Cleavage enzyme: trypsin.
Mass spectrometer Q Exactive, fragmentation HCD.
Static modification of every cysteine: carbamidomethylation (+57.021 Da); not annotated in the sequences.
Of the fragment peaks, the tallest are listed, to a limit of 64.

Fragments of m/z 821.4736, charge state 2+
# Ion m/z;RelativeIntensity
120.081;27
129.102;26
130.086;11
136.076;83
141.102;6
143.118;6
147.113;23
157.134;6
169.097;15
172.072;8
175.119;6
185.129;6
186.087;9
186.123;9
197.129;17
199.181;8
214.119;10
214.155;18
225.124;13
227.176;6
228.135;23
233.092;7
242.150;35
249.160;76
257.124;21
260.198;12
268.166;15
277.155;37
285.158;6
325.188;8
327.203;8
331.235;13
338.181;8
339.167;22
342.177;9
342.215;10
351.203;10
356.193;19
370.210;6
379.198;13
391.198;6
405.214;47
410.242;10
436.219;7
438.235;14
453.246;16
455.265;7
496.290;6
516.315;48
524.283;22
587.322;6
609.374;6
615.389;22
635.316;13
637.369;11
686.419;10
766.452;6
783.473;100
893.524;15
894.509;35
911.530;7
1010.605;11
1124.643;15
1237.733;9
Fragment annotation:
147.113  y1
260.198  y2
331.235  y3
516.315  y5
615.389  y6
686.419  y7
783.473  y8
911.530  y9
1010.605  y10
1124.643  y11
1237.733  y12
277.155  b2
405.214  b3
129.102  y1-H2O
130.086  y1-NH3
766.452  y8-NH3
894.509  y9-NH3
249.160  a2
141.102  PA-CO internal
157.134  AL-CO internal
169.097  PA internal
185.129  AL internal
186.087  GQ internal
186.123  NV-CO internal
214.119  NV internal
214.155  LQ-CO internal
228.135  LN internal
242.150  LQ internal
257.124  GQA internal
268.166  PAV internal
285.158  VGQ internal
325.188  VQP internal
327.203  LNV internal
342.177  NVQ internal
356.193  QLN internal
370.210  GQAL internal
453.246  PAVGQ internal
455.265  QLNV internal
524.283  PAVGQA internal
136.076  imm Y
Candidates, best first:
* YLQLNVQPAVGQALK [0.99]
Formula: C75H124N20O21 | Calculated mass: 1640.9250 Da | Precursor mass error: +4.7 ppm | Bonds covered: 12 of 14 | Precursor neutral mass: 1640.933 Da | Residues whose order the peaks leave open: Y1-L2, G11-Q12